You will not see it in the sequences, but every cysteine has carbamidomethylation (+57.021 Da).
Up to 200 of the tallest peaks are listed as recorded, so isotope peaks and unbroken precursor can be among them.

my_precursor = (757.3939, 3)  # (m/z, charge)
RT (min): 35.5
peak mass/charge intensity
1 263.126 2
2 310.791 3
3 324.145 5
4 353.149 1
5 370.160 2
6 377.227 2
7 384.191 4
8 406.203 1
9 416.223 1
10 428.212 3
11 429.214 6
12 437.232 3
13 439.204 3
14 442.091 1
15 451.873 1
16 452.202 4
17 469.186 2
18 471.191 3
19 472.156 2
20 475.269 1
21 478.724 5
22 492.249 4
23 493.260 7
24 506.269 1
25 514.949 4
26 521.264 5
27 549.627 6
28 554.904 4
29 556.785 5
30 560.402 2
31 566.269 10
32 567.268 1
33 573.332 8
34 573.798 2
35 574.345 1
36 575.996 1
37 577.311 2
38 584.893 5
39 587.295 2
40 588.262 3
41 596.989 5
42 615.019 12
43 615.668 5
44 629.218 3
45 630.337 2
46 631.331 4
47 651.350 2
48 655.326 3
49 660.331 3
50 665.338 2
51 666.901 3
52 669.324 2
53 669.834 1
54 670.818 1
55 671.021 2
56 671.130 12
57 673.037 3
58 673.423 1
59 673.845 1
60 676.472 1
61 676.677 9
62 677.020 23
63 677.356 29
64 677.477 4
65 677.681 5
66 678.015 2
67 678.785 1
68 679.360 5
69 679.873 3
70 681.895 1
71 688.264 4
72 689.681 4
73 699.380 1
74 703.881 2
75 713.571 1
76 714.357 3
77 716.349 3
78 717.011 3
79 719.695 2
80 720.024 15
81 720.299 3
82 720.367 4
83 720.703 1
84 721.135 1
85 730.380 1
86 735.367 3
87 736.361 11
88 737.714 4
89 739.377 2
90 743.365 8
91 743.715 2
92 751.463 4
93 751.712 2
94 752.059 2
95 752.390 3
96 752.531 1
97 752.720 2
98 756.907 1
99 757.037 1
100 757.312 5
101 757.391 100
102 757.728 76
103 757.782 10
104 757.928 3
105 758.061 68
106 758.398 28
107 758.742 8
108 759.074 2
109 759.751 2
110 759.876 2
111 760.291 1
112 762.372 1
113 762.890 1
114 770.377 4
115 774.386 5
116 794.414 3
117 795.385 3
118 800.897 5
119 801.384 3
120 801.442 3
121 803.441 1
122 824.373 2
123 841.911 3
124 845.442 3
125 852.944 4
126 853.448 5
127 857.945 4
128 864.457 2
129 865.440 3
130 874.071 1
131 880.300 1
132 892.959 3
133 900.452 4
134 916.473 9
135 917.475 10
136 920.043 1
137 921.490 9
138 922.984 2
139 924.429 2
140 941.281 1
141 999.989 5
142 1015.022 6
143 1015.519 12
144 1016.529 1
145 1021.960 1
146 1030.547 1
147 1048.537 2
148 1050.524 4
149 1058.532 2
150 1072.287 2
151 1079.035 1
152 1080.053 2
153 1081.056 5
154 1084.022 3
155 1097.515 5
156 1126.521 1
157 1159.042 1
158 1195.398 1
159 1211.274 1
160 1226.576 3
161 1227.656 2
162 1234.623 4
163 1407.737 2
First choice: IEWHLNAFNTKDEVVEAVR - 99%
Elemental formula: C102H156N28O31 | Monoisotopic mass: 2269.1491 Da | Error: +4.7 ppm | Bond coverage: 13 of 18 | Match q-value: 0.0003 | Precursor neutral mass: 2269.160 Da | Residues the ladder does not order: N9-T10, E13-V14, V15-V18
Peak labels:
y5: 573.332
y7: 801.442
y8: 916.473
y11(2+): 630.337
y12(2+): 703.881
y13(2+): 739.377
y15(2+): 852.944
y16(2+): 921.490
y17(3+): 676.677
y18(2+): 1079.035
y18(3+): 719.695
b3: 429.214
b4: 566.269
b5: 679.360
b10: 1226.576
b12(2+): 735.367
b18(2+): 1048.537
y13-H2O(2+): 730.380
b11-NH3(2+): 669.324
p-NH3(3+): 751.712
p(3+): 757.391
b4 iso1: 567.268
p(3+) iso1: 757.728
p(3+) iso2: 758.061
p(3+) iso3: 758.398
y15(2+) iso1: 853.448
y8 iso1: 917.475

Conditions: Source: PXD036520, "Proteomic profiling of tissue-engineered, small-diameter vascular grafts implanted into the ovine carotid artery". Sample species: Ovis aries. Enzymatic digestion was performed using trypsin. Data acquired on timsTOF Pro.